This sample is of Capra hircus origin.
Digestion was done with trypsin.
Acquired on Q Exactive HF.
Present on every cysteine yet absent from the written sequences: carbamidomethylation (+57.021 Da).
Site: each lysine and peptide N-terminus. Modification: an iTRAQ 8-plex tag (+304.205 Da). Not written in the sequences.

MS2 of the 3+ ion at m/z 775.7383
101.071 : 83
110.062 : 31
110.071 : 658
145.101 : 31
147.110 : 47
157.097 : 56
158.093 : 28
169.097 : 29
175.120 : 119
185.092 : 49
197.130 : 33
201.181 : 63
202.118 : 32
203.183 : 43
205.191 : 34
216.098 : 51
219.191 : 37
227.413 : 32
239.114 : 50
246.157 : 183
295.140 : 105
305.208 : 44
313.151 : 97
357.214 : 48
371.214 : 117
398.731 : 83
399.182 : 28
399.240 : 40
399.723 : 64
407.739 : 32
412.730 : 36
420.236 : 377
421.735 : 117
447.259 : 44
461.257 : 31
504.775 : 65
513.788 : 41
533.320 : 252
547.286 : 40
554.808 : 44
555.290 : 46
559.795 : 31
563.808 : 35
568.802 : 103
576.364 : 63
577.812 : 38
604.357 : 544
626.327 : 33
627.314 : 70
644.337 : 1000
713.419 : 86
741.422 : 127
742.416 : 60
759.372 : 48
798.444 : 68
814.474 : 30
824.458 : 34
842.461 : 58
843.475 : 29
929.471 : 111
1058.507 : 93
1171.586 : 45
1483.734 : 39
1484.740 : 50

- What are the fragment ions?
  101.071	imm. Q
110.071	imm. H
157.097	PS-CO internal
158.093	y1-NH3+
169.097	PA internal
175.120	y1+
185.092	PS internal
216.098	SQ internal
239.114	HT internal
246.157	y2+
295.140	PSQ-H2O internal
313.151	PSQ internal
371.214	b4++
412.730	b5-H2O++
420.236	b1+
421.735	b5++
461.257	b6-H2O++
504.775	b7-H2O++
513.788	b7++
533.320	b2+
547.286	y5+
568.802	b8-H2O++
576.364	a3+
577.812	b8++
604.357	b3+
626.327	y6-H2O+
627.314	y6-NH3+
644.337	y6+
741.422	b4+
759.372	y7+
814.474	a5+
824.458	b5-H2O+
842.461	b5+
929.471	y9+
1058.507	y10+
1171.586	y11+
1483.734	y14+
1484.740	y14+ iso1

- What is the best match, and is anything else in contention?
  DLAHTPSQLEGLDPATEAR
Certainty: 99%

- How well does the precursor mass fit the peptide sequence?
  Using the theoretical m/z of 775.7378, one obtains an error of +0.7 ppm.

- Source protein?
  Cyclin-K (CCNK, A0A452FUP9), residues 30 to 48; number of other genes with the same peptide: 1.